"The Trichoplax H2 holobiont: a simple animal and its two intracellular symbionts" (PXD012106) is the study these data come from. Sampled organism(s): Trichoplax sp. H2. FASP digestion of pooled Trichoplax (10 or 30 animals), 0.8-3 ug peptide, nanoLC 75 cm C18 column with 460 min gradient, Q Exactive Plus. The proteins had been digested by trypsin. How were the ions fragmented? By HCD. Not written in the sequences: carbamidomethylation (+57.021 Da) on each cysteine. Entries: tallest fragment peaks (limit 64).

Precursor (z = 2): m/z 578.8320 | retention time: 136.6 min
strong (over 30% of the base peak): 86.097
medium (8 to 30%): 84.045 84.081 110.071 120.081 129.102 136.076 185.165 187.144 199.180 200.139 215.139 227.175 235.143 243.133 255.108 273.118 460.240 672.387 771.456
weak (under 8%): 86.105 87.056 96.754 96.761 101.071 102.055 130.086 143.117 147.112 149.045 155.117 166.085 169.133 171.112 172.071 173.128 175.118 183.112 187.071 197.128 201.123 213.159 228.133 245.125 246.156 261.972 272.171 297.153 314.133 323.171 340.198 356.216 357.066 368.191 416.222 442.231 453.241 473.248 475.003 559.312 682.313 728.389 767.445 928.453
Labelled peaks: 147.112 -> y1 +K, 460.240 -> y4 +PSE, 559.312 -> y5 +V, 672.387 -> y6 +I, 771.456 -> y7 +V, 172.071 -> b2 +GN, 273.118 -> b3 +T, 129.102 -> y1-H2O, 130.086 -> y1-NH3, 442.231 -> y4-H2O, 255.108 -> b3-H2O, 368.191 -> b4-H2O, 245.125 -> a3, 169.133 -> int VP-CO, 185.165 -> int IV-CO, 187.144 -> int TI-CO, 197.128 -> int VP, 213.159 -> int IV, 215.139 -> int TI, 314.133 -> int PSE, 84.045 -> immonium E-H2O, 84.081 -> immonium K-NH3, 86.097 -> immonium L/I, 87.056 -> immonium N, 102.055 -> immonium E
Candidate sequences:
- GNTIVIVPSEK (99%)
Modified residues: none | Monoisotopic mass: 1155.6499 Da | Mass error: -0.4 ppm | Matched intensity: 62% | Bond coverage: 7 of 10 | Source protein: Aldehyde dehydrogenase domain-containing protein (TRIADDRAFT_23891, B3RW19) | Position in protein: 733-743